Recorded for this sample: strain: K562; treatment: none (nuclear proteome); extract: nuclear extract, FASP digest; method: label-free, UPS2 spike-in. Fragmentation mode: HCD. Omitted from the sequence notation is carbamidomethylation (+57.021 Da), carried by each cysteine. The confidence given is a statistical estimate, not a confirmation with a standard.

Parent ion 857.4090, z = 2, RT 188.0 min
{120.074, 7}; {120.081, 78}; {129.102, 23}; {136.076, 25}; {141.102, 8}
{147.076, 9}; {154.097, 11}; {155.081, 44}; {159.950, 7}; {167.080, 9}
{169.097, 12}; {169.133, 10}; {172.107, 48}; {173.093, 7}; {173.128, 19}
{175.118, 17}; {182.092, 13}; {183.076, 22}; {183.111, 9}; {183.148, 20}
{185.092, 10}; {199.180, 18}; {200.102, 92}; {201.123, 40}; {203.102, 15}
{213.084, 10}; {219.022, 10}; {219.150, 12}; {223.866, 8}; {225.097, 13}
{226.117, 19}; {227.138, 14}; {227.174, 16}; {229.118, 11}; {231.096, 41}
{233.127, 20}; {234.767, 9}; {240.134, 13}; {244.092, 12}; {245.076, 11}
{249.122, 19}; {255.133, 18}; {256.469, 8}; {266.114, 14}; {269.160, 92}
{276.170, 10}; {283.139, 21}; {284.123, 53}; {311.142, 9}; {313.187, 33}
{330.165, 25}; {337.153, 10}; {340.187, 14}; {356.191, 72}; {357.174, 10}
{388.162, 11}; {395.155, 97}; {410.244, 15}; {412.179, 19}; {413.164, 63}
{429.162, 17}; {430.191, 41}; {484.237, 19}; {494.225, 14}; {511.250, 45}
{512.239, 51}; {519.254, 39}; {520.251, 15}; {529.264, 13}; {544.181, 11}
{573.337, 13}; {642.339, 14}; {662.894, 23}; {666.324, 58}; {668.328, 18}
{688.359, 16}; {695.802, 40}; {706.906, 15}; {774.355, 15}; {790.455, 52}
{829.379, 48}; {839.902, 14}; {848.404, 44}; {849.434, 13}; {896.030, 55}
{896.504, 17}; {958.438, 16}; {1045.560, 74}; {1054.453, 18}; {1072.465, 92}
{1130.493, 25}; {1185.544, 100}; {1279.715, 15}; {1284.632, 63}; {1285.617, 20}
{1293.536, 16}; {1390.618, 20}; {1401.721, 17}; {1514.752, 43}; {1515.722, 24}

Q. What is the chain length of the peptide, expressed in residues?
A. A total of 14 residues.

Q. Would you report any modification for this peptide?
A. No, none to report.

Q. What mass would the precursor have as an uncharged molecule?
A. A neutral mass of 1712.803 Da follows from (m/z − 1.00728) × 2.

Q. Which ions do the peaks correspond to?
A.
120.081 imm F
136.076 imm Y
155.081 int. AT-H2O
172.107 a2
173.093 int. AT
182.092 b2-H2O
183.076 b2-NH3
200.102 b2
201.123 int. EV-CO
203.102 int. TE-CO
213.084 int. TE-H2O
225.097 int. SH
229.118 int. EV
231.096 int. TE
244.092 int. NE
269.160 y2
283.139 b3-H2O
284.123 b3-NH3
330.165 int. TEV
356.191 y3
357.174 int. LNE
388.162 int. YSH
412.179 b4-H2O
413.164 b4-NH3
430.191 b4
511.250 b5-H2O
512.239 b5-NH3
519.254 y4
529.264 b5
642.339 b6
666.324 y5
829.379 y6
848.404 precursor-H2O(2+)
958.438 y7
1054.453 y8-H2O
1072.465 y8
1185.544 y9
1284.632 y10

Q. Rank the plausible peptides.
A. QATEVLNEYFYSHL [99%]

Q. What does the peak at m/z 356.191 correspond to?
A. The peak at m/z 356.191 comes from y3, that is, the last 3 residues (SHL), charge 1+.

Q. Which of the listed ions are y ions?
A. y2, y3, y4, y5, y6, y7, y8, y9 and y10.

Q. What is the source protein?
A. Pre-B-cell leukemia transcription factor 2 (PBX2, P40425), residues 254 to 267; number of other genes with the same peptide: 1.

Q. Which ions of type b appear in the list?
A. b2, b4, b5 and b6.